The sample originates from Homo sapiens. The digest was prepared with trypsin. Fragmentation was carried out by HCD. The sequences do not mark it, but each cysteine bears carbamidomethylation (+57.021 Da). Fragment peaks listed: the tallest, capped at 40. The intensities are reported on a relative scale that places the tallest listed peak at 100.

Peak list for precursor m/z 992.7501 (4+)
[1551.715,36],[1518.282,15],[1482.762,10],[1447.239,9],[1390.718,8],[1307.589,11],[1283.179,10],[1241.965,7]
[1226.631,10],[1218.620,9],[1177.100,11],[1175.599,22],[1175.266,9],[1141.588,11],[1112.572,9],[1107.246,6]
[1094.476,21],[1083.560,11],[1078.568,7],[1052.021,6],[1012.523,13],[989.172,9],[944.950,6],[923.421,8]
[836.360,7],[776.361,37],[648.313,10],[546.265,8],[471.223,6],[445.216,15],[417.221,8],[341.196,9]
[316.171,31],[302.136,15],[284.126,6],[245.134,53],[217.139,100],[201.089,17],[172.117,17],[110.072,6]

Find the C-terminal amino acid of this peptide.
The residue is lysine (K).

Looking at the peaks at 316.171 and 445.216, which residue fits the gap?
The match is glutamate (E): gap 129.045, residue mass 129.043.

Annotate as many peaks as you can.
* 341.196 = y3 +HGK
* 648.313 = y6 +GSY
* 923.421 = y9 +SGM
* 1094.476 = y11 +GN
* 1307.589 = y14 +GGV
* 1551.715 = y16 +PF
* 776.361 = y16++
* 944.950 = y19++ +HSL
* 1052.021 = y21++ +TL
* 1177.100 = y23++ +HI
* 1226.631 = y24++ +V
* 1283.179 = y25++ +I
* 1447.239 = y28++ +NDV
* 1482.762 = y29++ +A
* 1518.282 = y30++ +A
* 1012.523 = y30+++
* 1083.560 = y33+++ +GGV
* 1112.572 = y34+++ +S
* 1141.588 = y35+++ +S
* 1175.266 = y36+++ +T
* 1241.965 = y38+++ +AE
* 245.134 = b2 +MI
* 316.171 = b3 +A
* 445.216 = b4 +E
* 546.265 = b5 +T
* 217.139 = a2
* 417.221 = a4
* 201.089 = internal AE
* 284.126 = internal AET-H2O
* 302.136 = internal AET
* 110.072 = H immonium
* 1175.599 = y36+++ 13C

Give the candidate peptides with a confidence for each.
1. MIAETSSGGVAANDVIVHITLHSLPFGGVGNSGMGSYHGK - confident

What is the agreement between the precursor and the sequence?
Calculation gives m/z 992.7412, hence an error of +9.0 ppm.

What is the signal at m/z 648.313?
m/z 648.313: y6, the last 6 residues (GSYHGK), charge 1+.

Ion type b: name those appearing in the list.
b2, b3, b4 and b5.

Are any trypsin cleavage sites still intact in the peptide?
Zero.